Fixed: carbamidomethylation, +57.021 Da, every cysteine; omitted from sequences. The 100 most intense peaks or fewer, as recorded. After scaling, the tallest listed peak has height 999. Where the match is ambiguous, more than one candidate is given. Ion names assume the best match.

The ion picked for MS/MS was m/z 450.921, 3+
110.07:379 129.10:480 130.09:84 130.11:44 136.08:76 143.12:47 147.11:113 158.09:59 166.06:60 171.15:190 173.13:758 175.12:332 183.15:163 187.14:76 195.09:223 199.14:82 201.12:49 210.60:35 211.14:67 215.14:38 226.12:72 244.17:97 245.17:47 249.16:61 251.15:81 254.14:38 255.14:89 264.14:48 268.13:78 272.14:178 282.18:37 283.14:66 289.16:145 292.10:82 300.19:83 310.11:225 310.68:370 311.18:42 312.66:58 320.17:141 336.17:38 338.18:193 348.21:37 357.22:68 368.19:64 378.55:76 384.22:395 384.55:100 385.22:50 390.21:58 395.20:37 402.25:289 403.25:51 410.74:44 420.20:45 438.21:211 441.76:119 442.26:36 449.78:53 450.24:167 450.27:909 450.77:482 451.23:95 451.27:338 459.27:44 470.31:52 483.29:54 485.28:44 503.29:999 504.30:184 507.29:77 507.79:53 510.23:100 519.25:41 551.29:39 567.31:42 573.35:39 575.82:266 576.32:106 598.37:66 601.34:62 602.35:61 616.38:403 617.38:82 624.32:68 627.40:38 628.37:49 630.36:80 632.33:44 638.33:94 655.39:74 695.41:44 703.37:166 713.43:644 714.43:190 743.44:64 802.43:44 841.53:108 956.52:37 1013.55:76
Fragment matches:
503.29 y4
173.13 a2
713.43 y6
616.38 y5
384.22 y10^3+
110.07 H immonium
175.12 y1
402.25 y3
575.82 y10^2+
310.11 int. HGD
195.09 int. HG
438.21 int. HGDK
338.18 b3
714.43 y6 13C
504.30 y4 13C
272.14 y2-NH3
183.15 int. PL-CO
289.16 y2
320.17 b3-H2O
841.53 y7
576.32 y10^2+ 13C
384.55 y10^3+ 13C
510.23 b5
638.33 b6
617.38 y5 13C
251.15 int. LH
507.29 y9^2+
187.14 int. LT-CO
357.22 y6^2+
211.14 int. PL
598.37 y5-H2O
368.19 b7^2+
158.09 y1-NH3
507.79 y9^2+ 13C
403.25 y3 13C
201.12 b2
485.28 y4-H2O
567.31 y10-NH3^2+
215.14 int. LT
348.21 y6-H2O^2+
395.20 b4
442.26 int. LTIN
Possible peptides:
1) SLHGDKPLTINR	0.99
PTMs: none
Monoisotopic mass: 1349.7415 Da
Backbone bonds with an ion: 10 of 11
Protein's organism: Homo sapiens
Observed mass: 1349.741 Da
Order not fixed by the main ion series: S1-L2

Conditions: The analysed material came from Homo sapiens. Recorded for this sample: clinical group: histologically normal; time: adult; material: CD8+ T cells; extract: basic reversed-phase peptide fractionation; method: basic reversed-phase fractionation, LTQ Orbitrap Elite; fraction: 03. Fragmentation method: HCD.